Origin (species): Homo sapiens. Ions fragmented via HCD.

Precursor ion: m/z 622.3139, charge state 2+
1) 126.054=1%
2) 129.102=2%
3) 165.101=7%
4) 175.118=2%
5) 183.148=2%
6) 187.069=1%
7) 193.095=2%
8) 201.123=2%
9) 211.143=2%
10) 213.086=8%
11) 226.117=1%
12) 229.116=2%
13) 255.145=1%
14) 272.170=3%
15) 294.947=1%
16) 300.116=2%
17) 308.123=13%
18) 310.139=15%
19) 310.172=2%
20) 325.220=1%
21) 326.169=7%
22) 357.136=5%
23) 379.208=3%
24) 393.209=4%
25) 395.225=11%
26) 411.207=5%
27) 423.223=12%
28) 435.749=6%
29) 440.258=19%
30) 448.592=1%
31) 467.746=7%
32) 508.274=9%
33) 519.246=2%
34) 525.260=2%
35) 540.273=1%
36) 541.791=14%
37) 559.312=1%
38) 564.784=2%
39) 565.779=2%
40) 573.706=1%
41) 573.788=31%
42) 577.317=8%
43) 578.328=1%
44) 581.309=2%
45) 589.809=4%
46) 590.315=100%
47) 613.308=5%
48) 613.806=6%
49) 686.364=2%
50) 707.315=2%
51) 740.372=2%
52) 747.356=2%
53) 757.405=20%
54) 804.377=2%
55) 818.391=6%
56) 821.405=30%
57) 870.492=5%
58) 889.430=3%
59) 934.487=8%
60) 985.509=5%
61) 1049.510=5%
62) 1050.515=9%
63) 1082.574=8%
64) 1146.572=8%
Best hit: PPDLPM(ox)HPAPR - near certain
Mods: oxidation on M6; Monoisotopic mass: 1242.6179 Da; Mass error: -3.8 ppm; Intensity explained: 76%; Cleavages seen: 8 of 10; Protein match: Ubiquitin carboxyl-terminal hydrolase 25 (USP25, Q9UHP3); Species: Homo sapiens; Order taken from the database: P5-M6, P8-A9
Assigned peaks: {"175.118": "y1+", "255.145": "y2-NH3+", "272.170": "y2+", "310.139": "b3+", "326.169": "PDL internal", "379.208": "y7-CH4SO++", "395.225": "a4+", "411.207": "y7++", "423.223": "b4+", "435.749": "y8-CH4SO++", "440.258": "y4+", "467.746": "y8++", "525.260": "y9++", "541.791": "y10-CH4SO++", "564.784": "y10-H2O++", "573.788": "y10++", "577.317": "y5+", "590.315": "precursor-CH4SO++", "613.308": "precursor-H2O++", "613.806": "precursor-NH3++", "707.315": "PDLPM(ox)H internal", "740.372": "b7-CH4SO+", "757.405": "y7-CH4SO+", "804.377": "b7+", "821.405": "y7+", "870.492": "y8-CH4SO+", "934.487": "y8+", "1049.510": "y9+", "1082.574": "y10-CH4SO+", "1146.572": "y10+"}